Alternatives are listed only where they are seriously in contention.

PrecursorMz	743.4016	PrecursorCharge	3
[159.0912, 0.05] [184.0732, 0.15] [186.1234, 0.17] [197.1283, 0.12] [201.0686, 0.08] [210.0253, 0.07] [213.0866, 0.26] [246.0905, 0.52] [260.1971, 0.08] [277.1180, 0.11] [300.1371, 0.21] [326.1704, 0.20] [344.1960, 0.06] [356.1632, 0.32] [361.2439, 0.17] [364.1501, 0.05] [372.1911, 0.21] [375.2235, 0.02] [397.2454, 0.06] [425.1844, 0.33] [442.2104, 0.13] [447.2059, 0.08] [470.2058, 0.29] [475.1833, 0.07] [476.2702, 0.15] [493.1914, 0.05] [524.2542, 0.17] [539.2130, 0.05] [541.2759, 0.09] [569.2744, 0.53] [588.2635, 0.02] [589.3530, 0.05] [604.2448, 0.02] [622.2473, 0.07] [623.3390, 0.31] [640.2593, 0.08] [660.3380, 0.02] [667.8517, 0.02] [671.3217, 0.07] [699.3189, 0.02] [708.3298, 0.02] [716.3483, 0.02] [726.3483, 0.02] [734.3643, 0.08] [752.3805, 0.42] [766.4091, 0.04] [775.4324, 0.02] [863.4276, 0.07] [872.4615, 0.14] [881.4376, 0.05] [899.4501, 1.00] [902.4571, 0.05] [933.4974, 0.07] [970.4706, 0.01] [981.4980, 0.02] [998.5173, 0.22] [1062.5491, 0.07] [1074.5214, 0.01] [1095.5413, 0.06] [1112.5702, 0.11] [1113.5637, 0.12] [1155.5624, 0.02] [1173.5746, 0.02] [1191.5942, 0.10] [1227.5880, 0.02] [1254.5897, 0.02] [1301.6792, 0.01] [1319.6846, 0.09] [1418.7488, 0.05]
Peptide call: (-17.03)-QFLLPDIVKEEGTWTLEVK (0.90)
Chemical formula: C105H162N22O31; Calculated monoisotopic mass: 2227.1776 Da; Precursor mass error: +2.4 ppm; Intensity explained: 13%; Bond coverage: 11 of 18; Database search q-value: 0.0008
Fragment annotation: b3 372.1911 | y15++ 872.4615 | y10 1191.5942 | y11 1319.6846 | y9 1062.5491 | y8 933.4974 | a3 344.1960 | immonium W 159.0912 | y5 589.3530 | y12 1418.7488 | y13++ 766.4091 | y6 775.4324 | y3 375.2235 | y10-H2O 1173.5746 | y11++ 660.3380 | b12-H2O++ 667.8517 | y11-H2O 1301.6792
Likely interfering peptide: QIMNVFEFDTIK (2+, m/z 742.88): y2 260.1971 | y3 361.2439 | y4 476.2702 | y5 623.3390 | y6 752.3805 | y7 899.4501 | y8 998.5173

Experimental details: The sample comes from Salmo salar. Sample details: material: blood plasma. The protease used was trypsin. Spectra from Q Exactive.